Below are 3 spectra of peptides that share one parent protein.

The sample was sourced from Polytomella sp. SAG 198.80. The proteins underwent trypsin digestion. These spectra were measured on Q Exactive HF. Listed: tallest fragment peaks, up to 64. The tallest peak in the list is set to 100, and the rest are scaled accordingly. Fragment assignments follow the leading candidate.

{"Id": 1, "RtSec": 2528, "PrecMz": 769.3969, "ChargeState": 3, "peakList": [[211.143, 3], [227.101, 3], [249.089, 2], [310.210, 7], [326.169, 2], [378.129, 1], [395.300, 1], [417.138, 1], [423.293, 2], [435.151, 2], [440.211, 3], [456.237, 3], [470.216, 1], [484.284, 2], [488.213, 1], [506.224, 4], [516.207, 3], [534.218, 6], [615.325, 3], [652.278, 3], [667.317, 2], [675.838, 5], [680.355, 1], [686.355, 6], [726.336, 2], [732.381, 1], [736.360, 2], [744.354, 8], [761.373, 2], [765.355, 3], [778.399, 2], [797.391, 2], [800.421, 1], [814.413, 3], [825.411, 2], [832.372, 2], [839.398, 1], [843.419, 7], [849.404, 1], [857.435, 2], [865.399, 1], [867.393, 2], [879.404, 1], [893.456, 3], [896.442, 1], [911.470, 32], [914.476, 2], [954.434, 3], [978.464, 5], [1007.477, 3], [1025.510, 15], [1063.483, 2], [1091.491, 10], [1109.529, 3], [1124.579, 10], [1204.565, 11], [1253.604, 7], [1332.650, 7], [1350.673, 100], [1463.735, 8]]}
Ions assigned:
  211.143 PL internal
  227.101 PE internal
  249.089 b2
  310.210 VPL internal
  326.169 PEV internal
  378.129 b3
  417.138 b4-H2O
  423.293 PLVI internal
  435.151 b4
  440.211 PEVN internal
  456.237 y8 2+
  484.284 y4
  506.224 a5
  516.207 b5-H2O
  534.218 b5
  615.325 y5
  652.278 PQAMSH internal
  675.838 y12 2+
  680.355 b7-CH4SO
  686.355 y6
  726.336 b7-H2O
  732.381 y13 2+
  744.354 b7
  797.391 y7-NH3
  814.413 y7
  825.411 b8-H2O
  843.419 b8
  893.456 y8-H2O
  911.470 y8
  1025.510 y9
  1124.579 y10
  1332.650 y12-H2O
  1350.673 y12
ID: M[Oxidation]TEGVPLVIPEVNPQAMSHIK [99%]

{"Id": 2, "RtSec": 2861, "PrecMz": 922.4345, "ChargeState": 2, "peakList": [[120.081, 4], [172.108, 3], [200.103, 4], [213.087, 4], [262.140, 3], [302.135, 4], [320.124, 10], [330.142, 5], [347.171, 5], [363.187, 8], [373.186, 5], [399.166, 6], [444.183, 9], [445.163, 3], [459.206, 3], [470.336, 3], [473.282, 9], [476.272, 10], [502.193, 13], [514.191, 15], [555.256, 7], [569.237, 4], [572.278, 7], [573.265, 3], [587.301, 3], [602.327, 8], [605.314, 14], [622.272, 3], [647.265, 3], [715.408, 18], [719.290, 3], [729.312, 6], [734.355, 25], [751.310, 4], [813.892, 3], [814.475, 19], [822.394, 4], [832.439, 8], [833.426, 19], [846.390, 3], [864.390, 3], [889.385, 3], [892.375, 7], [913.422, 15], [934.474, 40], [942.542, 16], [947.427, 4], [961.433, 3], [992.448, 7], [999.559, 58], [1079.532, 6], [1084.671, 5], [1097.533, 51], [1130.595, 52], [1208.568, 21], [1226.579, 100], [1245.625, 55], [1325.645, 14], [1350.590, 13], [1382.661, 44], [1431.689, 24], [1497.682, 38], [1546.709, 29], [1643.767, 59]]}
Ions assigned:
  120.081 F immonium
  172.108 a2
  200.103 b2
  262.140 y2
  320.124 FDG internal
  330.142 b3-NH3
  347.171 b3
  363.187 y3
  444.183 b4-H2O
  459.206 TVEE internal
  476.272 y4
  502.193 b5-NH3
  587.301 y5-H2O
  605.314 y5
  734.355 y6
  833.426 y7
  892.375 b8-H2O
  913.422 precursor-H2O 2+
  934.474 y8
  1079.532 y9-H2O
  1097.533 y9
  1208.568 y10-H2O
  1226.579 y10
  1325.645 y11
  1350.590 b12-H2O
  1382.661 y12
  1497.682 y13
ID: QAFDGVEYTVEELTDK [99%]
Probably mixed in: VTPDWDMGQVLEGQLR (2+), giving y4 473.282, y5 602.327, y6 715.408, y7 814.475, y8 942.542, y9 999.559, y10 1130.595, y11 1245.625

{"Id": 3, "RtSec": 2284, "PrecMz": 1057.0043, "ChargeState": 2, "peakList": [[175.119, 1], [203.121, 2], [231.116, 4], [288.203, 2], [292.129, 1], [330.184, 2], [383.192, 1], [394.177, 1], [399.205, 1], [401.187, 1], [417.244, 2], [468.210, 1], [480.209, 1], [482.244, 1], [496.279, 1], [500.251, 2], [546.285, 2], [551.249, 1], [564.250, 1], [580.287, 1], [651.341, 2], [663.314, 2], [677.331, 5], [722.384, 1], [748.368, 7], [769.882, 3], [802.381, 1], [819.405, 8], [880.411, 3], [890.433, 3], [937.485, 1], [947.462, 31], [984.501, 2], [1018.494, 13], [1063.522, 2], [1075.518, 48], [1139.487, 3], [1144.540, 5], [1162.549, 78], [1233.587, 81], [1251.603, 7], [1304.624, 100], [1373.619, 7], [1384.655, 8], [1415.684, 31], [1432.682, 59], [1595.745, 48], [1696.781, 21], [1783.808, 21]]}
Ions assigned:
  175.119 y1
  203.121 a2
  231.116 b2
  288.203 y2
  292.129 YQ internal
  330.184 b3
  399.205 b4-H2O
  417.244 y3
  480.209 STYQ internal
  500.251 b5-H2O
  546.285 y4
  663.314 b6-H2O
  677.331 y5
  748.368 y6
  802.381 y7-NH3
  819.405 y7
  880.411 b8
  890.433 y8
  947.462 y9
  1018.494 y10
  1075.518 y11
  1144.540 y12-H2O
  1162.549 y12
  1233.587 y13
  1304.624 y14
  1432.682 y15
  1595.745 y16
  1696.781 b18
  1783.808 y18
ID: MVVSTYQAASGAGAAAMEELR [99%]

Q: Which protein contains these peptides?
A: aspartate-semialdehyde dehydrogenase (PPAR00522_LOCUS15410, A0A7S0V6D5, Polytomella parva).

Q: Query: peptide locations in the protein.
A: QAFDGVEYTVEELTDK (75-90), MTEGVPLVIPEVNPQAMSHIK (130-150), MVVSTYQAASGAGAAAMEELR (185-205).

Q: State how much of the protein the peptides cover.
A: Sequence coverage: 58/370 residues, 16%.